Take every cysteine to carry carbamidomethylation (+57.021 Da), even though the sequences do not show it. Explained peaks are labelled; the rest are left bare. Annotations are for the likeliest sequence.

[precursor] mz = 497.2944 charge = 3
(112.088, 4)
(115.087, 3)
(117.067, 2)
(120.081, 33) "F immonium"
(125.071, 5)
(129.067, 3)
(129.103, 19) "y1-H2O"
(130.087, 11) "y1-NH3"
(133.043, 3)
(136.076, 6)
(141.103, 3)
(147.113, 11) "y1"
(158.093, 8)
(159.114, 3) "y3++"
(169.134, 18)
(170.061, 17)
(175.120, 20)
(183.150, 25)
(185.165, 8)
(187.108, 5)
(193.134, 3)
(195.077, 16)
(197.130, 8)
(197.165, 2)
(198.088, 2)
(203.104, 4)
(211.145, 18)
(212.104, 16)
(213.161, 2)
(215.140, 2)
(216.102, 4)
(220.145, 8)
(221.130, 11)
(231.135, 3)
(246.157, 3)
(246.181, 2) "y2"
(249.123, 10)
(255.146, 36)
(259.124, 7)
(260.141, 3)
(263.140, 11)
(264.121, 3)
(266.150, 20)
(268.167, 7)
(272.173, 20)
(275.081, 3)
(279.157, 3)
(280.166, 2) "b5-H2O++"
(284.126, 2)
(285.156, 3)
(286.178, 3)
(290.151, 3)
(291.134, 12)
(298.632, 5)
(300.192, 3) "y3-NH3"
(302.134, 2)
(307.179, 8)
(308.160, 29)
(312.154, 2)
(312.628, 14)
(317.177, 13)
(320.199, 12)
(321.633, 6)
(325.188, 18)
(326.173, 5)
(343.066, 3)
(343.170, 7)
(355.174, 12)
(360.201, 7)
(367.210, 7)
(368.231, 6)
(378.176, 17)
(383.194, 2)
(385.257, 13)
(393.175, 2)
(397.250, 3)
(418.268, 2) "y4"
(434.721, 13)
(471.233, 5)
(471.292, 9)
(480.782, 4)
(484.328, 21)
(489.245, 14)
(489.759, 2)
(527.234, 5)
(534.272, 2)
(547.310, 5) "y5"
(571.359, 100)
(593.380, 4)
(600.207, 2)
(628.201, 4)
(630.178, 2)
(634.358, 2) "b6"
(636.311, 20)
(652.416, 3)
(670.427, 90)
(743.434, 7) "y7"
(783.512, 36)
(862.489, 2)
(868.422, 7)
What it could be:
  KLTSFGLPVETAVK | very likely
Modified residues: none
Formula: C69H116N16O20
Monoisotopic mass: 1488.8552 Da
Bond coverage: 7 of 13
Protein: N-acetylglucosamine-6-phosphate deacetylase (nagA, A0A0B7H168)
Stretches of unproven order: K1-G6, P8-V9
Probably mixed in: NPLVSVLPR (2+, m/z 497.81): y1 175.120, b2 212.104, y2 272.173, b3 325.188, y3 385.257, y4 484.328, y5 571.359, y6 670.427, y7 783.512

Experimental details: The sample: material: cell pellet. Protease for the digest: trypsin. The spectra were recorded on Q Exactive.